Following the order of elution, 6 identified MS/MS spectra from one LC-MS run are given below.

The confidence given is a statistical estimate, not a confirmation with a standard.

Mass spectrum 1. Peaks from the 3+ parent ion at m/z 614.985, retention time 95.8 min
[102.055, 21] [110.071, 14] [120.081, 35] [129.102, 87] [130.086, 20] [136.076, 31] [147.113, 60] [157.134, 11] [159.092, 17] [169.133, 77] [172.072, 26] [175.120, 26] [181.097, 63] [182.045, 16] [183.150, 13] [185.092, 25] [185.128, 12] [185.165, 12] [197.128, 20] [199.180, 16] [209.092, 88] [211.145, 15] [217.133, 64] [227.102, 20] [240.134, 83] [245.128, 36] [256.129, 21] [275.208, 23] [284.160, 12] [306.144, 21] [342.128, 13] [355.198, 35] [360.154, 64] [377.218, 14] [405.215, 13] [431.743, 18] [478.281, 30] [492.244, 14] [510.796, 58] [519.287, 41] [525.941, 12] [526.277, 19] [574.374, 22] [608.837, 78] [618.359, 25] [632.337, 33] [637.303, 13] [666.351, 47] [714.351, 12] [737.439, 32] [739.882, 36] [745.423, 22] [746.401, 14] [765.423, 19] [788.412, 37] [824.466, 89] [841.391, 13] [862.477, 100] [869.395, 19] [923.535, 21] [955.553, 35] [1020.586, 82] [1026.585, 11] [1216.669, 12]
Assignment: TITTNTRTLTNMFNSK [good, 90%]
Chemical formula: C77H131N23O27S
Organism: Chlamydomonas reinhardtii
Peak annotations:
[102.055, 21](?) [110.071, 14](?) [120.081, 35](immonium F) [129.102, 87](y1-H2O) [130.086, 20](y1-NH3) [136.076, 31](?) [147.113, 60](y1) [157.134, 11](?) [159.092, 17](?) [169.133, 77](?) [172.072, 26](?) [175.120, 26](?) [181.097, 63](?) [182.045, 16](?) [183.150, 13](?) [185.092, 25](?) [185.128, 12](?) [185.165, 12](?) [197.128, 20](b2-H2O) [199.180, 16](?) [209.092, 88](?) [211.145, 15](?) [217.133, 64](?) [227.102, 20](?) [240.134, 83](?) [245.128, 36](?) [256.129, 21](?) [275.208, 23](?) [284.160, 12](?) [306.144, 21](?) [342.128, 13](?) [355.198, 35](?) [360.154, 64](?) [377.218, 14](?) [405.215, 13](?) [431.743, 18](?) [478.281, 30](?) [492.244, 14](?) [510.796, 58](?) [519.287, 41](?) [525.941, 12](?) [526.277, 19](?) [574.374, 22](?) [608.837, 78](?) [618.359, 25](?) [632.337, 33](b6) [637.303, 13](?) [666.351, 47](?) [714.351, 12](?) [737.439, 32](?) [739.882, 36](b13-NH3(2+)) [745.423, 22](?) [746.401, 14](?) [765.423, 19](?) [788.412, 37](b7) [824.466, 89](?) [841.391, 13](y7) [862.477, 100](?) [869.395, 19](?) [923.535, 21](?) [955.553, 35](?) [1020.586, 82](?) [1026.585, 11](?) [1216.669, 12](?)

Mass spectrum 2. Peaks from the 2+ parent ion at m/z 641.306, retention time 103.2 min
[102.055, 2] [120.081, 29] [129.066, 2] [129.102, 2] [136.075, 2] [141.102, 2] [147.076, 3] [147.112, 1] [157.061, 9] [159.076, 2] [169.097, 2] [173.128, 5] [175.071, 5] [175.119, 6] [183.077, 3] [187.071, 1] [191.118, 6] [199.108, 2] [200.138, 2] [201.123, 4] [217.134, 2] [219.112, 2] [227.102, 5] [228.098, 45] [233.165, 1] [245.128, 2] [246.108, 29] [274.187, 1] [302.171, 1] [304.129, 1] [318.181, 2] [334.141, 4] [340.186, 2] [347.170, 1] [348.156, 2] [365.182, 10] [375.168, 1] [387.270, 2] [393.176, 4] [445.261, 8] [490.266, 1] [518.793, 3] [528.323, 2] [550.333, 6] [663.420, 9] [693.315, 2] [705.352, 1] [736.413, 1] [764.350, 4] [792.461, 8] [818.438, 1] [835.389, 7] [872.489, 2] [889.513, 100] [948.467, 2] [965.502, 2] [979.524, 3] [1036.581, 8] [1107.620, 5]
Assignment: DAFLAAWC(cam)TAR [good, 90%]
Chemical formula: C57H84N16O16S
Peak annotations:
[102.055, 2](?) [120.081, 29](immonium F) [129.066, 2](?) [129.102, 2](?) [136.075, 2](?) [141.102, 2](?) [147.076, 3](?) [147.112, 1](?) [157.061, 9](?) [159.076, 2](a2) [169.097, 2](?) [173.128, 5](?) [175.071, 5](?) [175.119, 6](y1) [183.077, 3](?) [187.071, 1](b2) [191.118, 6](?) [199.108, 2](?) [200.138, 2](?) [201.123, 4](?) [217.134, 2](?) [219.112, 2](?) [227.102, 5](?) [228.098, 45](?) [233.165, 1](?) [245.128, 2](?) [246.108, 29](?) [274.187, 1](?) [302.171, 1](?) [304.129, 1](?) [318.181, 2](?) [334.141, 4](b3) [340.186, 2](?) [347.170, 1](?) [348.156, 2](?) [365.182, 10](?) [375.168, 1](?) [387.270, 2](?) [393.176, 4](?) [445.261, 8](?) [490.266, 1](?) [518.793, 3](?) [528.323, 2](?) [550.333, 6](?) [663.420, 9](?) [693.315, 2](y5) [705.352, 1](?) [736.413, 1](?) [764.350, 4](y6) [792.461, 8](?) [818.438, 1](?) [835.389, 7](y7) [872.489, 2](?) [889.513, 100](?) [948.467, 2](y8) [965.502, 2](?) [979.524, 3](?) [1036.581, 8](?) [1107.620, 5](?)
Apparently also in the isolation window: SSAFPEIYLVR, 2+, precursor 641.35. Ions: 175.07 (b2), 246.11 (b3), 274.19 (y2), 387.27 (y3), 393.18 (b4), 550.33 (y4), 663.42 (y5), 792.46 (y6), 889.51 (y7), 1036.58 (y8), 1107.62 (y9)

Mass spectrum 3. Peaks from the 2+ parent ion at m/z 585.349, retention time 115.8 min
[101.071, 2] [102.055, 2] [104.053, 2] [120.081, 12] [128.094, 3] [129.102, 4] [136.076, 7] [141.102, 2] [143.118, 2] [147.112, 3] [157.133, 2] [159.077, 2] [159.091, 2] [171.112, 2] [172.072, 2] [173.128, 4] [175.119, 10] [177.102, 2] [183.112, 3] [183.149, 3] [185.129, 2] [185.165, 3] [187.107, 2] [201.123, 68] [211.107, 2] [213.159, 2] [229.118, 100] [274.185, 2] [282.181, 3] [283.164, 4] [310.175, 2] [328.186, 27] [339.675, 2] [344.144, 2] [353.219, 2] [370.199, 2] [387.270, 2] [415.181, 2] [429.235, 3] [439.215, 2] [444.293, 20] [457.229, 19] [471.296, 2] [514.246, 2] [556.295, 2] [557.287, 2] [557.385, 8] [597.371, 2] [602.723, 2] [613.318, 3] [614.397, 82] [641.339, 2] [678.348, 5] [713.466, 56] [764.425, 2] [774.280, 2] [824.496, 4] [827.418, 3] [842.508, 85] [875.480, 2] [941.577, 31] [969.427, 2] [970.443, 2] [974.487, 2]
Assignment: DLVEVGIGLVR [firm, 99%]
Chemical formula: C52H92N14O16
Peak annotations:
[101.071, 2](?) [102.055, 2](immonium E) [104.053, 2](?) [120.081, 12](?) [128.094, 3](?) [129.102, 4](?) [136.076, 7](?) [141.102, 2](?) [143.118, 2](GI-CO internal) [147.112, 3](?) [157.133, 2](?) [159.077, 2](?) [159.091, 2](?) [171.112, 2](GI internal) [172.072, 2](?) [173.128, 4](?) [175.119, 10](y1) [177.102, 2](?) [183.112, 3](?) [183.149, 3](?) [185.129, 2](?) [185.165, 3](LV-CO internal) [187.107, 2](?) [201.123, 68](a2) [211.107, 2](b2-H2O) [213.159, 2](LV internal) [229.118, 100](b2) [274.185, 2](y2) [282.181, 3](?) [283.164, 4](?) [310.175, 2](b3-H2O) [328.186, 27](b3) [339.675, 2](?) [344.144, 2](?) [353.219, 2](?) [370.199, 2](?) [387.270, 2](y3) [415.181, 2](?) [429.235, 3](a4) [439.215, 2](b4-H2O) [444.293, 20](y4) [457.229, 19](b4) [471.296, 2](y9(2+)) [514.246, 2](?) [556.295, 2](b5) [557.287, 2](?) [557.385, 8](?) [597.371, 2](y6-NH3) [602.723, 2](?) [613.318, 3](b6) [614.397, 82](y6) [641.339, 2](?) [678.348, 5](?) [713.466, 56](y7) [764.425, 2](?) [774.280, 2](?) [824.496, 4](y8-H2O) [827.418, 3](?) [842.508, 85](y8) [875.480, 2](?) [941.577, 31](y9) [969.427, 2](?) [970.443, 2](?) [974.487, 2](?)

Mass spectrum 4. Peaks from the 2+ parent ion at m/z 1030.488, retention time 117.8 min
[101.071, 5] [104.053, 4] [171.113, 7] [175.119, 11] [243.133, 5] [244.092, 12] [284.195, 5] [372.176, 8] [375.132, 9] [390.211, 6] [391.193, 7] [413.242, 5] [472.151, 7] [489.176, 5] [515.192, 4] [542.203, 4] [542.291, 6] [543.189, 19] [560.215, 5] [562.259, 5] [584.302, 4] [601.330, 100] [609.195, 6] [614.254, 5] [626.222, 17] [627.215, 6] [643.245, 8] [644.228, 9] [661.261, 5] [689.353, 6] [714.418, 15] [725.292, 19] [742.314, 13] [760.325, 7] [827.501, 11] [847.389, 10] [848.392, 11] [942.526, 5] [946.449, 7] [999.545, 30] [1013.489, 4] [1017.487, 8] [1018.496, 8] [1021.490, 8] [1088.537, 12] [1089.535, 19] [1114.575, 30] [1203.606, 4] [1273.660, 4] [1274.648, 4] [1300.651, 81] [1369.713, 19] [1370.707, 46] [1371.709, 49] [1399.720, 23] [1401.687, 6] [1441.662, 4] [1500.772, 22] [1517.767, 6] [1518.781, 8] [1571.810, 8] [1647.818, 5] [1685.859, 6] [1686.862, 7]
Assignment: QDMNATVWDGDIIPLSER [firm, 99%]
Chemical formula: C88H138N24O31S
Peak annotations:
[101.071, 5](a1) [104.053, 4](immonium M) [171.113, 7](?) [175.119, 11](y1) [243.133, 5](?) [244.092, 12](b2) [284.195, 5](?) [372.176, 8](?) [375.132, 9](b3) [390.211, 6](?) [391.193, 7](y3) [413.242, 5](?) [472.151, 7](b4-NH3) [489.176, 5](b4) [515.192, 4](?) [542.203, 4](b5-H2O) [542.291, 6](?) [543.189, 19](b5-NH3) [560.215, 5](b5) [562.259, 5](?) [584.302, 4](y5-NH3) [601.330, 100](y5) [609.195, 6](?) [614.254, 5](?) [626.222, 17](?) [627.215, 6](?) [643.245, 8](b6-H2O) [644.228, 9](b6-NH3) [661.261, 5](b6) [689.353, 6](?) [714.418, 15](y6) [725.292, 19](?) [742.314, 13](b7-H2O) [760.325, 7](b7) [827.501, 11](y7) [847.389, 10](?) [848.392, 11](?) [942.526, 5](y8) [946.449, 7](?) [999.545, 30](y9) [1013.489, 4](?) [1017.487, 8](?) [1018.496, 8](?) [1021.490, 8](precursor-H2O(2+)) [1088.537, 12](?) [1089.535, 19](?) [1114.575, 30](y10) [1203.606, 4](?) [1273.660, 4](?) [1274.648, 4](?) [1300.651, 81](y11) [1369.713, 19](?) [1370.707, 46](?) [1371.709, 49](?) [1399.720, 23](y12) [1401.687, 6](?) [1441.662, 4](?) [1500.772, 22](y13) [1517.767, 6](?) [1518.781, 8](?) [1571.810, 8](y14) [1647.818, 5](?) [1685.859, 6](y15) [1686.862, 7](y15 iso1)
Apparently also in the isolation window: AVLEEFPAIAAVGEVGDSQR, 2+, precursor 1029.53. Ions: 171.11 (b2), 284.20 (b3), 390.21 (y3), 413.24 (b4), 562.26 (y5), 689.35 (b6), 847.39 (y8), 1088.54 (y11), 1369.71 (y14)

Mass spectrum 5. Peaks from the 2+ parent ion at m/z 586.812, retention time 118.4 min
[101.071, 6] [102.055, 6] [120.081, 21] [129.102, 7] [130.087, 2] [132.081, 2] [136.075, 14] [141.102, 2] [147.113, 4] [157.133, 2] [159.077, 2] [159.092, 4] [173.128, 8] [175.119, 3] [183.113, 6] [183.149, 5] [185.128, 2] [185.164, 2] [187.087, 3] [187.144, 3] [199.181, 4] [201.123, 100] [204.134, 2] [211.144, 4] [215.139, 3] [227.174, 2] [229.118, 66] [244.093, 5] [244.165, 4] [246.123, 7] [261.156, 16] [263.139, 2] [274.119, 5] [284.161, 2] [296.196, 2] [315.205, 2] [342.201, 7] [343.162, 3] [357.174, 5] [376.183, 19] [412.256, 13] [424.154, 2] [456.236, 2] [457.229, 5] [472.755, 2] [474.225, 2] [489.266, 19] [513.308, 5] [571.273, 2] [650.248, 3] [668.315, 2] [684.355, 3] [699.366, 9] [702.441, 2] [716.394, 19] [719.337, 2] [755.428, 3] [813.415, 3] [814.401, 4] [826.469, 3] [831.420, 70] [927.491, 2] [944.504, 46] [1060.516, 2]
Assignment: DLLDQVLDGGK [firm, 99%]
Chemical formula: C50H85N13O19
Peak annotations:
[101.071, 6](immonium Q) [102.055, 6](?) [120.081, 21](?) [129.102, 7](y1-H2O) [130.087, 2](y1-NH3) [132.081, 2](?) [136.075, 14](?) [141.102, 2](?) [147.113, 4](y1) [157.133, 2](?) [159.077, 2](?) [159.092, 4](?) [173.128, 8](?) [175.119, 3](?) [183.113, 6](?) [183.149, 5](?) [185.128, 2](?) [185.164, 2](?) [187.087, 3](?) [187.144, 3](?) [199.181, 4](LL-CO internal) [201.123, 100](a2) [204.134, 2](y2) [211.144, 4](?) [215.139, 3](?) [227.174, 2](LL internal) [229.118, 66](b2) [244.093, 5](DQ internal) [244.165, 4](?) [246.123, 7](?) [261.156, 16](y3) [263.139, 2](?) [274.119, 5](?) [284.161, 2](?) [296.196, 2](?) [315.205, 2](?) [342.201, 7](b3) [343.162, 3](DQV internal) [357.174, 5](LDQ internal) [376.183, 19](y4) [412.256, 13](?) [424.154, 2](?) [456.236, 2](?) [457.229, 5](b4) [472.755, 2](y9(2+)) [474.225, 2](?) [489.266, 19](y5) [513.308, 5](?) [571.273, 2](?) [650.248, 3](?) [668.315, 2](?) [684.355, 3](b6) [699.366, 9](y7-NH3) [702.441, 2](?) [716.394, 19](y7) [719.337, 2](?) [755.428, 3](?) [813.415, 3](y8-H2O) [814.401, 4](y8-NH3) [826.469, 3](?) [831.420, 70](y8) [927.491, 2](?) [944.504, 46](y9) [1060.516, 2](?)

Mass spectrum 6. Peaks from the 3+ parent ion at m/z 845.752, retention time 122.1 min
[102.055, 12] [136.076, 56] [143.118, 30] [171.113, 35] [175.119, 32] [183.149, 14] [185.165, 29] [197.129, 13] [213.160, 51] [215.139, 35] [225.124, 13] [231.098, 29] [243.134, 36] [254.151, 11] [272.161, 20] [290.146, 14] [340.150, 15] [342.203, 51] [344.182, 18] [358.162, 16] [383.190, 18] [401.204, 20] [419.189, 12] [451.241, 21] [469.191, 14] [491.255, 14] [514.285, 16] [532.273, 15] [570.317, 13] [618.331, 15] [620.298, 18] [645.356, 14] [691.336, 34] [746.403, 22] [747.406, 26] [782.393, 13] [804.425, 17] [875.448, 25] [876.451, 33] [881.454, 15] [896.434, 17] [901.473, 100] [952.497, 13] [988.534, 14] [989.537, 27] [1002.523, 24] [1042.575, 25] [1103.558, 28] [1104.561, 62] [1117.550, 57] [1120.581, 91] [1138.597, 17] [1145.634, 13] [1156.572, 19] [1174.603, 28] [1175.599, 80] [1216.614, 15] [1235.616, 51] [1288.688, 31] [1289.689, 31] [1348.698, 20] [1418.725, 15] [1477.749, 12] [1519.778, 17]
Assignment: EIEDLGGTVLEYVDTPIAETSQR [firm, 98%]
Chemical formula: C109H175N27O42
Peak annotations:
[102.055, 12](a1) [136.076, 56](immonium Y) [143.118, 30](?) [171.113, 35](?) [175.119, 32](y1) [183.149, 14](?) [185.165, 29](?) [197.129, 13](?) [213.160, 51](?) [215.139, 35](a2) [225.124, 13](b2-H2O) [231.098, 29](?) [243.134, 36](b2) [254.151, 11](?) [272.161, 20](?) [290.146, 14](?) [340.150, 15](IED-H2O internal) [342.203, 51](VLE internal) [344.182, 18](a3) [358.162, 16](IED internal) [383.190, 18](?) [401.204, 20](?) [419.189, 12](?) [451.241, 21](y8(2+)) [469.191, 14](b4-H2O) [491.255, 14](y4) [514.285, 16](?) [532.273, 15](?) [570.317, 13](?) [618.331, 15](?) [620.298, 18](y5) [645.356, 14](?) [691.336, 34](y6) [746.403, 22](?) [747.406, 26](?) [782.393, 13](?) [804.425, 17](y7) [875.448, 25](?) [876.451, 33](?) [881.454, 15](?) [896.434, 17](b9-H2O) [901.473, 100](y8) [952.497, 13](?) [988.534, 14](?) [989.537, 27](?) [1002.523, 24](y9) [1042.575, 25](?) [1103.558, 28](?) [1104.561, 62](?) [1117.550, 57](y10) [1120.581, 91](?) [1138.597, 17](?) [1145.634, 13](?) [1156.572, 19](b11) [1174.603, 28](?) [1175.599, 80](?) [1216.614, 15](y11) [1235.616, 51](?) [1288.688, 31](?) [1289.689, 31](?) [1348.698, 20](?) [1418.725, 15](b13) [1477.749, 12](?) [1519.778, 17](?)
Apparently also in the isolation window: AVTELADLETLLEDR, 2+, precursor 844.44. Ions: 171.11 (b2), 272.16 (b3), 290.15 (y2), 401.20 (b4), 419.19 (y3), 514.29 (b5), 532.27 (y4), 645.36 (y5), 746.40 (y6), 875.45 (y7), 988.53 (y8), 1103.56 (y9), 1174.60 (y10)

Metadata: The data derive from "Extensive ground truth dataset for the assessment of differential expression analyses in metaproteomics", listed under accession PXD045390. Proteolysis: trypsin. The spectra come from Orbitrap Exploris 480, and fragmentation was by HCD.